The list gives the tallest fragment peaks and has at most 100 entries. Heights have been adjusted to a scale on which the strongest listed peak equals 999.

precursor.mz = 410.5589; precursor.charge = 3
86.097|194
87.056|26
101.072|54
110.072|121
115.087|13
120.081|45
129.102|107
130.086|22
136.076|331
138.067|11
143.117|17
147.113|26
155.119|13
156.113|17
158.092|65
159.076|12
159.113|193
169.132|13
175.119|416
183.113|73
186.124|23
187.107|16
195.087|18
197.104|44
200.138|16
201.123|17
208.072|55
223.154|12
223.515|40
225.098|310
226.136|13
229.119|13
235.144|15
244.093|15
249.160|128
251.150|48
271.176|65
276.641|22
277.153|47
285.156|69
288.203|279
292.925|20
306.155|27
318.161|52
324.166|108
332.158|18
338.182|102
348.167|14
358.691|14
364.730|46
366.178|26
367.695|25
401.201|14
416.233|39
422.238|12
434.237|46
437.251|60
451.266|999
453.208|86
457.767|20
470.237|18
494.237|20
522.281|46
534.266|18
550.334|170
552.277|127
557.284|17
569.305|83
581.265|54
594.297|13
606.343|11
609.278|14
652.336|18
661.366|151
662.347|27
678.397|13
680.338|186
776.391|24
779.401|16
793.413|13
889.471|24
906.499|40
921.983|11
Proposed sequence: VSHLDQVYIR [99%]
PTMs: none
Chemical formula: C55H88N16O16
Calculated monoisotopic mass: 1228.6564 Da
Bonds covered: 8 of 9
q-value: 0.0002
Protein: Small nuclear ribonucleoprotein Sm D3 (BJF96_g9380, A0A2J8BRC9)
Position in protein: 57-66
Organism: Verticillium dahliae
Order not fixed by the main ion series: V1-S2
Fragment annotation: {"86.097": "immonium L/I", "101.072": "immonium Q", "110.072": "immonium H", "136.076": "immonium Y", "158.092": "y1-NH3", "159.113": "a2", "175.119": "y1", "187.107": "b2", "197.104": "int(SH-CO)", "201.123": "int(LD-CO)", "223.154": "int(HL-CO)", "225.098": "int(SH)", "226.136": "y3(2+)", "229.119": "int(LD)", "244.093": "int(DQ)", "249.160": "int(YI-CO)", "251.150": "int(HL)", "271.176": "y2-NH3", "276.641": "b5(2+)", "277.153": "int(YI)", "288.203": "y2", "306.155": "b3-H2O", "324.166": "b3", "332.158": "b6-NH3(2+)", "338.182": "int(SHL)", "366.178": "int(HLD)", "434.237": "y3-NH3", "437.251": "b4", "451.266": "y3", "453.208": "int(SHLD)", "494.237": "int(HLDQ)", "522.281": "y8(2+)", "534.266": "b5-H2O", "550.334": "y4", "552.277": "b5", "557.284": "y9-NH3(2+)", "652.336": "a6", "661.366": "y5-NH3", "678.397": "y5", "680.338": "b6", "776.391": "y6-NH3", "779.401": "b7", "793.413": "y6", "889.471": "y7-NH3", "906.499": "y7"}

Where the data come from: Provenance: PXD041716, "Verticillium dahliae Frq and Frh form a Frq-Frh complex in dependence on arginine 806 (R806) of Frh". Biological source: Verticillium dahliae JR2. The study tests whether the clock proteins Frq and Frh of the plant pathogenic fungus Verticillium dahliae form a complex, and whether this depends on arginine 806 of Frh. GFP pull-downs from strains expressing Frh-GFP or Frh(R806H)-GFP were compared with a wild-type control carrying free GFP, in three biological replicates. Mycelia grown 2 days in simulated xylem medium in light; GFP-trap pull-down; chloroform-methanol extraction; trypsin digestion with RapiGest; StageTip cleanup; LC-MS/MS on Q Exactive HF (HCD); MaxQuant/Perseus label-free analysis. The sample: strain: JR2; material: mycelium; medium: simulated xylem medium; time: 2 days; extract: GFP pull-down eluate. Enzyme: trypsin. Instrument of acquisition: Q Exactive HF. Peaks come from MaxQuant's processed lists, in which most multiply charged fragments are given as 1+.